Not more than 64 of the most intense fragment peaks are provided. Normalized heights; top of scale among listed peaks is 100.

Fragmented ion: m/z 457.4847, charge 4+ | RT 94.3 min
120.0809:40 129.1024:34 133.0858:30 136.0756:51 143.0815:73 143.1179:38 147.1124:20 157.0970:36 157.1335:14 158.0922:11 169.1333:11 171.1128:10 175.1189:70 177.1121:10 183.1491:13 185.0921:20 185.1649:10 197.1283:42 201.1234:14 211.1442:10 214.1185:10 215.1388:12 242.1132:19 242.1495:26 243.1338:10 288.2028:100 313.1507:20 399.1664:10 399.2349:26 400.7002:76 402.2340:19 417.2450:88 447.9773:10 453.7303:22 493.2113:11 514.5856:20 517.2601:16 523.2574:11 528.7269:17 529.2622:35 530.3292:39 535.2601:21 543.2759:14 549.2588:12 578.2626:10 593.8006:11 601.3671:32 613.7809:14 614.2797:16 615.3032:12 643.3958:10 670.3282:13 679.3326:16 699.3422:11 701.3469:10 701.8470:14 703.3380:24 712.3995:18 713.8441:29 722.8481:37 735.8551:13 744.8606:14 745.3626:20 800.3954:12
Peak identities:
288.2028  y(2)
417.2450  y(3)
143.0815  b(2)
175.1189  y(1)
136.0756  Y immonium
530.3292  y(4)
601.3671  y(5)
399.2349  y(3)-H2O
242.1495  b(3)
313.1507  internal-PSGA
745.3626  y(14)(2+) 13C
242.1132  internal-PSG
744.8606  y(14)(2+)
701.8470  y(13)(2+) 13C
593.8006  y(10)(2+)
158.0922  y(1)-NH3
701.3469  y(13)(2+)
Leading candidate: AAVPSGASTGIYEALELR with a sodium ion in place of a proton (+21.982 Da); the site is not settled
Match probability: 0.90
Measured neutral mass: 1825.910 Da

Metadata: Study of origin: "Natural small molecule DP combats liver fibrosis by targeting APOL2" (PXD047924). This one is from Homo sapiens. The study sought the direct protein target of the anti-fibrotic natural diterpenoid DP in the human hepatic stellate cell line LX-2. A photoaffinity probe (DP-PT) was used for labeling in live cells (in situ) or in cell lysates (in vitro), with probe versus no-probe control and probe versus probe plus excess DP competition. Sample details: strain: LX-2; material: hepatic stellate cell lysate (in vitro labeling); comparison: 10 µM DP-PT probe versus 10 µM DP-PT probe plus 50 µM DP. Digestion of the proteins employed trypsin. Acquisition: HCD on Q Exactive.